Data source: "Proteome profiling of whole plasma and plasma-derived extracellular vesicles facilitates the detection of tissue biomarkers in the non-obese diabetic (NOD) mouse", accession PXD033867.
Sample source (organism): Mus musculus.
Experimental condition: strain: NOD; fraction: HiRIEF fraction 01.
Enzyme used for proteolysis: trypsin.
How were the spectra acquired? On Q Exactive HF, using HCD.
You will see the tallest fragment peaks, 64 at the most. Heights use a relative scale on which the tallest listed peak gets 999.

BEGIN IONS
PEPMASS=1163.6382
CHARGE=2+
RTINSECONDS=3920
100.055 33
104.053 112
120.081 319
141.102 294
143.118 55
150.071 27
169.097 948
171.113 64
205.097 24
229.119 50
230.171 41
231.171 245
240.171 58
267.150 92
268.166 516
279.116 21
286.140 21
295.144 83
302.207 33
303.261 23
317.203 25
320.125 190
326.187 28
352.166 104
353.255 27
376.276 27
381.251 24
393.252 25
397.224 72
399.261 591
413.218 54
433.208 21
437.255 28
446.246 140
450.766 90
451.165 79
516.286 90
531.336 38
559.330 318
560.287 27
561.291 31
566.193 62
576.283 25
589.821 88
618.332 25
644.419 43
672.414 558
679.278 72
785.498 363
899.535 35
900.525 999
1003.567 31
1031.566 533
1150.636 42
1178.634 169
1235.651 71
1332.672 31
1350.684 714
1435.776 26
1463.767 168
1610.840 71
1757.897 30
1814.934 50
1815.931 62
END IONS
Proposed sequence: [TMT6plex]-SELILDMFGDIFFGIPAVL [confident, 99%]
Modified residues: a TMT 6/10/11-plex tag on the N-terminus; Molecular formula: C109[13C]4H173N20[15N]O29S; Precursor mass error: +3.7 ppm; Share of listed intensity explained: 90%; From protein: Carboxylesterase 1C (Ces1c, P23953); Residues: 401-419; Species: Mus musculus; Neutral mass: 2325.262 Da; Residues whose order the peaks leave open: V18-L19
Peaks accounted for: 104.053 -> immonium M; 120.081 -> immonium F; 141.102 -> internal PA-CO; 143.118 -> internal GI-CO; 169.097 -> internal PA; 171.113 -> internal GI; 205.097 -> internal FG; 229.119 -> internal LD; 230.171 -> whole tag; 231.171 -> y2; 267.150 -> internal FF-CO; 268.166 -> internal GIP; 279.116 -> internal MF; 286.140 -> internal GDI; 295.144 -> internal FF; 302.207 -> y3; 317.203 -> b1; 320.125 -> internal FGD; 352.166 -> internal FFG; 381.251 -> y4-H2O; 399.261 -> y4; 433.208 -> internal FGDI; 446.246 -> b2; 451.165 -> internal DMFG; 531.336 -> a3; 559.330 -> b3; 644.419 -> a4; 672.414 -> b4; 785.498 -> b5; 900.525 -> b6; 1003.567 -> a7; 1031.566 -> b7; 1150.636 -> a8; 1178.634 -> b8; 1235.651 -> b9; 1332.672 -> b10-H2O; 1350.684 -> b10; 1435.776 -> a11; 1463.767 -> b11; 1610.840 -> b12; 1757.897 -> b13; 1814.934 -> b14; 1815.931 -> b14 isotope